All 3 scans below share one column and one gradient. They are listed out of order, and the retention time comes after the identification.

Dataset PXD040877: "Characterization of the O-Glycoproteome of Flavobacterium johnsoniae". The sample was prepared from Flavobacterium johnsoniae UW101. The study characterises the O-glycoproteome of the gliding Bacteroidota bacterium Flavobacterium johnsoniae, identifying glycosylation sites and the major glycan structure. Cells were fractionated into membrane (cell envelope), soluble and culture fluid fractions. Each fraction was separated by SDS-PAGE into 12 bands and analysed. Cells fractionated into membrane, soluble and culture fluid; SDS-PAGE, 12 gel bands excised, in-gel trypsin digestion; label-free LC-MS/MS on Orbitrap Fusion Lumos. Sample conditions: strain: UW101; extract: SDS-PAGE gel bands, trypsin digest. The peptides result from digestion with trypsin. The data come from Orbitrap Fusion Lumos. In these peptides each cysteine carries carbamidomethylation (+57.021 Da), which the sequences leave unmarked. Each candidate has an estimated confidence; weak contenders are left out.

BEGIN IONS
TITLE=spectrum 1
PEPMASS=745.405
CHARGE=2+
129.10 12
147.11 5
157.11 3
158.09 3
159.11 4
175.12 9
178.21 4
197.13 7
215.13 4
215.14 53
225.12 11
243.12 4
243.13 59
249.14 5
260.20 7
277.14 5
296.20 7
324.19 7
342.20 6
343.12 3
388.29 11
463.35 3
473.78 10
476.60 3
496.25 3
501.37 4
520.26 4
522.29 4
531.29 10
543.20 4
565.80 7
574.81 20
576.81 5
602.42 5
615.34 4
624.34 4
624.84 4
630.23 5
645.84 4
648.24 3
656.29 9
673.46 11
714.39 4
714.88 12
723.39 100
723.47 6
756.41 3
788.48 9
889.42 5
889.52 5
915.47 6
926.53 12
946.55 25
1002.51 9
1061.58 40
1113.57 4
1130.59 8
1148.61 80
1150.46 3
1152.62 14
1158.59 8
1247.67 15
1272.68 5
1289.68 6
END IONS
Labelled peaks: 147.11 = y(1) +K | 260.20 = y(2) +L | 388.29 = y(3) +K | 501.37 = y(4) +L | 602.42 = y(5) +T | 673.46 = y(6) +A | 788.48 = y(7) +D | 946.55 = y(9) +GT | 473.78 = y(9)^2 | 1061.58 = y(10) +N(deam) | 531.29 = y(10)^2 | 1148.61 = y(11) +S | 574.81 = y(11)^2 | 1247.67 = y(12) +V | 624.34 = y(12)^2 | 243.13 = b(2) +EL | 342.20 = b(3) +V | 129.10 = y(1)-H2O | 522.29 = y(10)-H2O^2 | 1130.59 = y(11)-H2O | 565.80 = y(11)-H2O^2 | 615.34 = y(12)-H2O^2 | 225.12 = b(2)-H2O | 324.19 = b(3)-H2O | 215.14 = a(2) | 624.84 = y(12)^2 isotope
Suggested sequence: ELVSN(deam)GTDATLKLK [near certain]
RT (min): 32.8

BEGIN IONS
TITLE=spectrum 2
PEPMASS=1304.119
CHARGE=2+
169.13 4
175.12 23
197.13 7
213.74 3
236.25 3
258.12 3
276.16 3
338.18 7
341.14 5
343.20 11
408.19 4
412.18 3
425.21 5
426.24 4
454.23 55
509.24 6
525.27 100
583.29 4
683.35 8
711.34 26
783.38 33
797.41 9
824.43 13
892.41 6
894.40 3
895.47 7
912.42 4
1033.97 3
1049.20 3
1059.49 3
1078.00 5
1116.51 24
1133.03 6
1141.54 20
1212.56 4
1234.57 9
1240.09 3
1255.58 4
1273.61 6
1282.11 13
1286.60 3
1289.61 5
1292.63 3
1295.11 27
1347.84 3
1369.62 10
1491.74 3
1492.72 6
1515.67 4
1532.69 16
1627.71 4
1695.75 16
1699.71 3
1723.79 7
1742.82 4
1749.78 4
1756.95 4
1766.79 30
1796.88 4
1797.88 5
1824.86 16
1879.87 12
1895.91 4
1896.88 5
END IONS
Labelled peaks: 175.12 = y(1) +R | 338.18 = y(2) +Y | 425.21 = y(3) +S | 783.38 = y(6) +AWT | 912.42 = y(7) +E | 1059.49 = y(8) +F | 1116.51 = y(9) +G | 892.41 = y(14)^2 | 1896.88 = y(15) +I | 1141.54 = y(18)^2 +QAW | 1234.57 = y(20)^2 +GE | 197.13 = b(2) +(+26)-IG | 454.23 = b(4) +EQ | 525.27 = b(5) +A | 711.34 = b(6) +W | 824.43 = b(7) +I | 895.47 = b(8) +A | 1491.74 = b(12) | 1824.86 = b(15) +GFE | 1895.91 = b(16) +A | 408.19 = y(3)-NH3 | 509.24 = y(4)-NH3 | 894.40 = y(7)-H2O | 1255.58 = y(10)-NH3 | 1369.62 = y(11)-NH3 | 1532.69 = y(12)-NH3 | 1695.75 = y(13)-NH3 | 1766.79 = y(14)-NH3 | 1879.87 = y(15)-NH3 | 1133.03 = y(18)-NH3^2 | 169.13 = a(2) | 426.24 = a(4) | 683.35 = a(6) | 1796.88 = a(15) | 1295.11 = precursor-H2O^2 | 258.12 = int. AW | 1797.88 = a(15) isotope
Suggested sequence: (+26)-IGEQAWIAYYNRGFEAWTSYR [very likely]
RT (min): 53.0

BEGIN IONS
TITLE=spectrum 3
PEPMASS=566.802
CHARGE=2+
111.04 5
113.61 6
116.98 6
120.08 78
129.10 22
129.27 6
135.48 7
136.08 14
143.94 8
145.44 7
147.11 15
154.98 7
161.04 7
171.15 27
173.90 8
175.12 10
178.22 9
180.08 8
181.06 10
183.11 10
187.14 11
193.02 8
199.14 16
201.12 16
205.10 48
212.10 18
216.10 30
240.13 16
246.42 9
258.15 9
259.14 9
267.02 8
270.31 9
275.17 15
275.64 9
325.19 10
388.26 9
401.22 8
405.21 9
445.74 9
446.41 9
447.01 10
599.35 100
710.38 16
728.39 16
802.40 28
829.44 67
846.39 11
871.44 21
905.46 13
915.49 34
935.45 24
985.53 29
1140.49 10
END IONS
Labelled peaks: 147.11 = y(1) +K | 275.17 = y(2) +Q | 388.26 = y(3) +I | 599.35 = y(5) +PN | 728.39 = y(6) +Q(deam) | 829.44 = y(7) +T | 985.53 = y(9) +GV | 205.10 = b(2) +FG | 405.21 = b(4) +VT | 129.10 = y(1)-H2O | 258.15 = y(2)-NH3 | 183.11 = int. VT-H2O | 201.12 = int. VT | 212.10 = int. PN | 325.19 = int. PNI | 120.08 = Imm-F
Suggested sequence: FGVTQ(deam)PNIQK [near certain]
RT (min): 30.9